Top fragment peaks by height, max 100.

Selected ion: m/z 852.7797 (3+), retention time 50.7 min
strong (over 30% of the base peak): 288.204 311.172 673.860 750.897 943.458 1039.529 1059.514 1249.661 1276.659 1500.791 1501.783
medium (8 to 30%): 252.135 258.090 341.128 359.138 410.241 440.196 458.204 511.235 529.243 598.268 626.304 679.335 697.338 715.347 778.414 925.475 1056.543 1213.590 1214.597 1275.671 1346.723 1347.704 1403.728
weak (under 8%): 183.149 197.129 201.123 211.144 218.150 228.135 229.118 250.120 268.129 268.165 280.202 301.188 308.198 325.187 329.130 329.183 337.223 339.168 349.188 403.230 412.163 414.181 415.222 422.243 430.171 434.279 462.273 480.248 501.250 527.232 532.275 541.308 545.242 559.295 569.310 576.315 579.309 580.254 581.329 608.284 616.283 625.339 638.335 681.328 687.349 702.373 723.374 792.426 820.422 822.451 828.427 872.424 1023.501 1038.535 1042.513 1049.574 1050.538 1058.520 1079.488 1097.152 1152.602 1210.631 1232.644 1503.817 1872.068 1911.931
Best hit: APC[+57.0215]TVSVLDIPGPPINFVFEDIR
Conf.: almost certain, 99%
Could also be: -
Modified residues: carbamidomethylation on C3; Molecular formula: C117H182N28O34S; Calculated mass: 2555.3094 Da; Precursor mass error: +3.1 ppm; Bond coverage: 19 of 22; Measured neutral mass: 2555.317 Da; Stretches of unproven order: A1-C3, I22-R23
Peak identities: 288.204 -> y2, 673.860 -> y11²⁺, 1249.661 -> y10, 1501.783 -> y13 M+1, 943.458 -> b9, 1500.791 -> y13, 750.897 -> y13²⁺, 1039.529 -> y8, 679.335 -> y5, 778.414 -> y6, 925.475 -> y7, 1403.728 -> y12, 1346.723 -> y11, 341.128 -> internal PC[+57.0215]T-H2O, 715.347 -> b7, 529.243 -> b5, 359.138 -> internal PC[+57.0215]T, 258.090 -> internal PC[+57.0215], 511.235 -> b5-H2O, 598.268 -> b6-H2O, 697.338 -> b7-H2O, 252.135 -> internal PGP, 1056.543 -> b10, 228.135 -> internal IN, 308.198 -> internal PPI, 1152.602 -> y9, 462.273 -> internal PGPPI, 569.310 -> internal PPINF, 268.165 -> internal IPG, 625.339 -> y10²⁺, 349.188 -> internal PGPP, 501.250 -> a5, 403.230 -> y3, 229.118 -> internal LD, 545.242 -> internal PC[+57.0215]TVS, 576.315 -> internal PGPPIN, 412.163 -> b4-H2O, 183.149 -> internal IP-CO, 329.130 -> b3, 325.187 -> internal PIN, 828.427 -> b8, 1038.535 -> b10-H2O, 422.243 -> internal PPIN, 687.349 -> a7, 415.222 -> internal SVLD, 532.275 -> y4, 616.283 -> b6, 1232.644 -> y10-NH3, 1210.631 -> b12, 201.123 -> internal TV, 211.144 -> internal IP, 702.373 -> y12²⁺, 430.171 -> b4

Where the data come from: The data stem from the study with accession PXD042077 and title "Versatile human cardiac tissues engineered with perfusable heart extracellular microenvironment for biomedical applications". The sample was taken from Sus scrofa domesticus. Decellularized porcine heart extracellular matrix (HEM) hydrogel, used as a scaffold for engineered human cardiac tissues, was profiled by bottom-up proteomics. The design tests reproducibility across production batches from one donor (A#1–A#3) and across different donor hearts (A, B, C). Recorded for this sample: material: decellularized heart extracellular matrix hydrogel. Enzyme used for proteolysis: trypsin. How were the spectra acquired? On Q Exactive HF, using HCD.